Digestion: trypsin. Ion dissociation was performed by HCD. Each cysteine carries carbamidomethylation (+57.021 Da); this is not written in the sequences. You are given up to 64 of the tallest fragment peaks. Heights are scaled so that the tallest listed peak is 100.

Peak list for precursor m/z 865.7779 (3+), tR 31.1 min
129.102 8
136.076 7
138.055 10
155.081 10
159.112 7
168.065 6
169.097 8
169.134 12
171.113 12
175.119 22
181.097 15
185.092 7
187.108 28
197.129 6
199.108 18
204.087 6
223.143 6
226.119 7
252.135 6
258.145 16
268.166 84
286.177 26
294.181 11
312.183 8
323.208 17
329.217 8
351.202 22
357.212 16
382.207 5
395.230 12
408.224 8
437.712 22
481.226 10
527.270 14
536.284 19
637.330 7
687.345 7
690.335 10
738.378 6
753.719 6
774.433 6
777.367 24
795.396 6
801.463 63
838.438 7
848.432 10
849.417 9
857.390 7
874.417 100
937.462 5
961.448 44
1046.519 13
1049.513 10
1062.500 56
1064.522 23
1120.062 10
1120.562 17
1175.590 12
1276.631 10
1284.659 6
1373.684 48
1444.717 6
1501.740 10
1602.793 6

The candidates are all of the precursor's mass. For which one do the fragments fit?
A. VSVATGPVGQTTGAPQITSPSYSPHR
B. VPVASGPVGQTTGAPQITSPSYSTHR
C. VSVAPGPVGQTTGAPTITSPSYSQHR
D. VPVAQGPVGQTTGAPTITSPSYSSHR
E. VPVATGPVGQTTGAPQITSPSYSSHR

C = VSVAPGPVGQTTGAPTITSPSYSQHR. Per candidate, the matched b and y ions number 6 for A, 9 for B, 21 for C, 3 for D and 4 for E.

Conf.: 0.99
Fragment assignments: immonium Y (136.076), PG internal (155.081), a2 (159.112), b2-H2O (169.097), PV-CO internal (169.134), VA internal (171.113), y1 (175.119), PT-H2O internal (181.097), SP internal (185.092), b2 (187.108), PV internal (197.129), PT internal (199.108), APG internal (226.119), PGP internal (252.135), SVA internal (258.145), b3-H2O (268.166), b3 (286.177), y2 (312.183), a4 (329.217), PGPV internal (351.202), b4 (357.212), PVGQ internal (382.207), PGPVG internal (408.224), y7++ (437.712), y8++ (481.226), y4 (527.270), PGPVGQ internal (536.284), y12++ (687.345), y5 (690.335), y6 (777.367), y7-NH3 (857.390), y7 (874.417), y8 (961.448), y9 (1062.500), y22++ (1120.062), y22++ isotope (1120.562), y10 (1175.590), y11 (1276.631), y12 (1373.684), y13 (1444.717), y14 (1501.740), y15 (1602.793)